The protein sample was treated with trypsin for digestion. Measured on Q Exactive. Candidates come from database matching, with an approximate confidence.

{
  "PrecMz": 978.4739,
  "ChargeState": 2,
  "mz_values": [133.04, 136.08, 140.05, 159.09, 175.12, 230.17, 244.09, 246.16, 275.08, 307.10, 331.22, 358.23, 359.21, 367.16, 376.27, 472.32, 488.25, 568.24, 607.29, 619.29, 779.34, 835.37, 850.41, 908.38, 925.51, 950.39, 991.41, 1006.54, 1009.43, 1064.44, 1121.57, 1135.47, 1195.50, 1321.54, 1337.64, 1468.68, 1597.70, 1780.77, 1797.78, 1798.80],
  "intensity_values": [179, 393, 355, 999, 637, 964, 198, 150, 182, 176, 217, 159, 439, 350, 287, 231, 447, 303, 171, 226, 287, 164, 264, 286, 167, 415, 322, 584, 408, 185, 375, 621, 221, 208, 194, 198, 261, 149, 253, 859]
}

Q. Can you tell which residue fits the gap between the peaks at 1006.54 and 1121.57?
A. Measured gap 115.03 versus residue mass 115.03: a match to aspartate (D).

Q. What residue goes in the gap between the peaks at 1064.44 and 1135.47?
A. Subtraction gives 71.03, which matches the residue mass of alanine (A) (71.04).

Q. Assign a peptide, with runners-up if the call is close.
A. [+229.1629]-EEMTDDNAWYLIAR
Confidence: 99%

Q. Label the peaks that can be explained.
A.
y1 +R: 175.12
y2 +A: 246.16
y4 +LI: 472.32
y8: 1006.54
y9 +D: 1121.57
y11 +TD: 1337.64
y12 +M: 1468.68
b1 +[+229.1629]-E: 359.21
b2 +E: 488.25
b3 +M: 619.29
b5 +TD: 835.37
b6 +D: 950.39
b7 +N: 1064.44
b8 +A: 1135.47
b9 +W: 1321.54
b11 +YL: 1597.70
a1: 331.22
Y immonium: 136.08
W immonium: 159.09
whole tag: 230.17

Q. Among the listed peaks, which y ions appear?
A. y1, y2, y4, y8, y9, y11 and y12.

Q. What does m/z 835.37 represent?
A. For m/z 835.37, the assignment is b5: the first 5 residues (EEMTD), charge 1+.

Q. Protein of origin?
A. N-alpha-acetyltransferase 40 (NEMVEDRAFT_v1g233638, A7SV95), residues 87 to 100.

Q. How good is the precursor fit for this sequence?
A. Calc. m/z 978.4722, error +1.8 ppm.